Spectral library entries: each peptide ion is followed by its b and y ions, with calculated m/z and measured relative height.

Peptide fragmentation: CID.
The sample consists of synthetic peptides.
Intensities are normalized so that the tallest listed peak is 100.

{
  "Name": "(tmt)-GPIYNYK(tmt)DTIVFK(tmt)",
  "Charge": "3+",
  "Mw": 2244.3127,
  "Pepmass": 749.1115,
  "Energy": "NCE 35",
  "peak_mz": [705.395, 836.544, 812.461, 861.995, 622.413, 980.071, 523.344, 755.919, 735.497, 875.003, 376.276, 951.571, 647.882, 793.471, 736.450, 935.529, 660.392, 654.918, 774.435, 287.192, 497.328, 937.498, 931.545, 1409.783],
  "intensity": [100.0, 38.0, 28.0, 25.0, 24.0, 21.0, 19.0, 14.0, 11.0, 11.0, 10.0, 10.0, 9.0, 9.0, 8.0, 8.0, 7.0, 6.0, 5.0, 4.0, 4.0, 3.0, 2.0, 1.0],
  "label": ["b8++", "y5+", "b10++", "b11++", "y3+", "y12++", "y2+", "b9++", "y4+", "y10++", "y1+", "y6+", "b7++", "y9++", "y8++", "b12++", "b4+", "y7++", "b5+", "b1+", "b3+", "b6+", "y11++", "b8+"]
}

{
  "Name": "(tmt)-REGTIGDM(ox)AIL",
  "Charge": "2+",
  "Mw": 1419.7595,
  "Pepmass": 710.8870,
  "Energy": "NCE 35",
  "peak_mz": [479.761, 645.340, 588.798, 958.516, 553.279, 786.467, 386.271, 422.248, 463.258, 515.314, 1176.588, 673.383, 843.489],
  "intensity": [100.0, 33.0, 31.0, 16.0, 9.0, 3.0, 2.0, 2.0, 2.0, 2.0, 2.0, 1.0, 1.0],
  "label": ["b7++", "b10++", "b9++", "b7+", "b8++", "b5+", "b1+", "b6++", "y4+", "b2+", "b9+", "b4+", "b6+"]
}

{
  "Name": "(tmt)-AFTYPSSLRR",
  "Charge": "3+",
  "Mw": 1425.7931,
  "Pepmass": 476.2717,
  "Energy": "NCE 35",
  "peak_mz": [358.214, 549.323, 712.387, 626.848, 531.336, 715.421, 175.119, 618.368, 563.804, 448.276, 439.746, 301.207, 266.172, 444.304, 331.220, 222.656, 490.270, 878.484, 896.472, 983.504, 1096.588, 309.688],
  "intensity": [100.0, 97.0, 67.0, 58.0, 38.0, 28.0, 27.0, 20.0, 17.0, 16.0, 14.0, 9.0, 7.0, 7.0, 6.0, 3.0, 3.0, 2.0, 2.0, 2.0, 2.0, 1.0],
  "label": ["y6++", "b3+", "b4+", "b9++", "y4+", "y6+", "y1+", "y5+", "y9++", "b2+", "y7++", "b1+", "y4++", "y3+", "y2+", "y3++", "y8++", "y7+", "b6+", "b7+", "b8+", "y5++"]
}

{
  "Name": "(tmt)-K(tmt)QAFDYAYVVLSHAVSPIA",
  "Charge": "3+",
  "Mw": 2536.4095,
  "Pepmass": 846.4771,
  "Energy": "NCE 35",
  "peak_mz": [1076.104, 1119.620, 772.929, 745.406, 822.464, 1026.570, 387.224, 723.395, 879.006, 524.813, 641.863, 922.522, 300.192, 587.428, 781.420, 802.920, 991.051, 694.388, 606.345, 976.002, 1048.619, 715.487, 894.504, 993.573, 1092.641, 1489.805],
  "intensity": [100.0, 47.0, 26.0, 15.0, 12.0, 12.0, 9.0, 9.0, 6.0, 5.0, 5.0, 5.0, 4.0, 4.0, 4.0, 4.0, 4.0, 3.0, 2.0, 2.0, 2.0, 1.0, 1.0, 1.0, 1.0, 1.0],
  "label": ["b15++", "b16++", "b9++", "y14++", "b10++", "b14++", "y4+", "b8++", "b11++", "b5++", "b7++", "b12++", "y3+", "b1+", "y8+", "y15++", "b13++", "y7+", "b6++", "y18++", "b5+", "b2+", "y9+", "y10+", "y11+", "y14+"]
}

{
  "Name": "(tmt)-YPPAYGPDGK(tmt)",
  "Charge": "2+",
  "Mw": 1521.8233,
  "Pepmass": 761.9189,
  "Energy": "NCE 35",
  "peak_mz": [565.806, 1130.604, 433.297, 393.234, 1090.541, 702.398, 865.462, 1033.552, 936.499, 645.377, 517.279, 821.440, 658.376, 490.286, 878.461, 376.276, 548.324],
  "intensity": [100.0, 50.0, 33.0, 27.0, 21.0, 13.0, 8.0, 8.0, 7.0, 6.0, 5.0, 5.0, 3.0, 2.0, 2.0, 1.0, 1.0],
  "label": ["y9++", "y9+", "y2+", "b1+", "b8+", "y5+", "y6+", "y8+", "y7+", "y4+", "y8++", "b5+", "b4+", "b2+", "b6+", "y1+", "y3+"]
}

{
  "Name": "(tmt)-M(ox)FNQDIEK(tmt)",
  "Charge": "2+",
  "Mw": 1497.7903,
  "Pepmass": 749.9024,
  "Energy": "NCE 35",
  "peak_mz": [618.402, 881.402, 376.276, 1123.529, 1122.599, 505.318, 975.531, 377.206, 733.429, 861.488, 994.487, 524.274, 638.317, 766.376],
  "intensity": [100.0, 38.0, 27.0, 20.0, 18.0, 13.0, 11.0, 9.0, 8.0, 7.0, 5.0, 3.0, 3.0, 3.0],
  "label": ["y3+", "b5+", "y1+", "b7+", "y7+", "y2+", "y6+", "b1+", "y4+", "y5+", "b6+", "b2+", "b3+", "b4+"]
}

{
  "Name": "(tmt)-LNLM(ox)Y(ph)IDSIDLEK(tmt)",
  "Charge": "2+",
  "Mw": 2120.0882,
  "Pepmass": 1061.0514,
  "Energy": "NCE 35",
  "peak_mz": [376.276, 702.847, 933.545, 618.402, 1188.557, 1778.849, 343.254, 733.429, 1048.572, 832.906, 1503.700, 960.446, 1745.827, 505.318, 846.513, 1275.589, 457.297, 889.928, 1404.686, 1664.806, 1073.530, 1551.721, 570.381, 1161.656, 717.417, 776.364, 1388.673, 1616.784, 467.276, 524.790],
  "intensity": [100.0, 99.0, 71.0, 56.0, 55.0, 55.0, 42.0, 32.0, 29.0, 27.0, 25.0, 21.0, 20.0, 18.0, 18.0, 18.0, 14.0, 14.0, 14.0, 14.0, 13.0, 13.0, 12.0, 12.0, 9.0, 7.0, 7.0, 5.0, 3.0, 2.0],
  "label": ["y1+", "y9++", "y6+", "y3+", "b7+", "y12+", "b1+", "y4+", "y7+", "y11++", "b10+", "b5+", "b12+", "y2+", "y5+", "b8+", "b2+", "y12++", "y9+", "y11+", "b6+", "y10+", "b3+", "y8+", "b4+", "y10++", "b9+", "b11+", "y6++", "y7++"]
}